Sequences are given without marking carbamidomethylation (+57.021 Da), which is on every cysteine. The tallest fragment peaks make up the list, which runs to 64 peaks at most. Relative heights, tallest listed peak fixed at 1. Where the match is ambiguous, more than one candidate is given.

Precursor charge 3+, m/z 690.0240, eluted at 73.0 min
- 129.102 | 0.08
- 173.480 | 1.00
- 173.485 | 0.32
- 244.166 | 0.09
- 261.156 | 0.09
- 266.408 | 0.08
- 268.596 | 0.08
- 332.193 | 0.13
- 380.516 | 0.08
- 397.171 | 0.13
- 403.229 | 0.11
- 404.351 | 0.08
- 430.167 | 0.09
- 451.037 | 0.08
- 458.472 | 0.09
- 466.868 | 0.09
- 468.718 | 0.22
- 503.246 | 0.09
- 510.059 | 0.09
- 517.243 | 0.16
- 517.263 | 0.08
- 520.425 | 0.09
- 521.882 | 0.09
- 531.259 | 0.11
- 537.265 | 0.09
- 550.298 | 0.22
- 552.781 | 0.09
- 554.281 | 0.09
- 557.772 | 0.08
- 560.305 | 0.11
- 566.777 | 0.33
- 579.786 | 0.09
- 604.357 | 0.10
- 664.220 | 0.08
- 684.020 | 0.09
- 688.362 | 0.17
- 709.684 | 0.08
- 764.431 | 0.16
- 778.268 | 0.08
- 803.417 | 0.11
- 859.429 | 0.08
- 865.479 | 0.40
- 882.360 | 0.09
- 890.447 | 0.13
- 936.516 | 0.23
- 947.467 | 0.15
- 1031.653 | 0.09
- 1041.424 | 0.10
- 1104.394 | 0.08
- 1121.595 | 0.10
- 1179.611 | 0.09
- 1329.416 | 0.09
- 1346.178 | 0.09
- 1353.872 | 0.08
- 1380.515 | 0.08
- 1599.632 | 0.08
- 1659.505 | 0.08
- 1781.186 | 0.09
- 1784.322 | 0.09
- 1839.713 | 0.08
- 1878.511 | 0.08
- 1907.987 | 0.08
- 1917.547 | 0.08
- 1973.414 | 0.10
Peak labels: y2 +NK at 261.16; y3 +A at 332.19; y4 +A at 403.23; y5 +F at 550.30; y7 +TL at 764.43; y8 +T at 865.48; y9 +A at 936.52; y11 +NA at 1121.60; b10 at 803.42; b11 +S at 890.45; b12 +G at 947.47; b13²⁺ +N at 531.26; b14²⁺ +A at 566.78; y1-H2O at 129.10; y20-NH3²⁺ at 859.43; b14-H2O²⁺ at 557.77; prec-H2O³⁺ at 684.02
Hits:
- VPHGAGLGGGSGNAATTLFAANK [99%]
PTMs: none; Chemical formula: C89H142N28O29; Monoisotopic mass: 2067.0498 Da; Cleavages seen: 11 of 22; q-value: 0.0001; Protein: GHMP kinase N-terminal domain-containing protein (CHLRE_02g145050v5, A8J0V1); Residues: 138-160

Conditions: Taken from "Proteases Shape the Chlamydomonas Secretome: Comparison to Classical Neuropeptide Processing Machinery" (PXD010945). Species of origin: Chlamydomonas reinhardtii. Recorded for this sample: material: soluble secretome of mating gametes; extract: SDS-PAGE gel slice, tryptic digest. Enzyme: trypsin. Acquired on Orbitrap Fusion with HCD.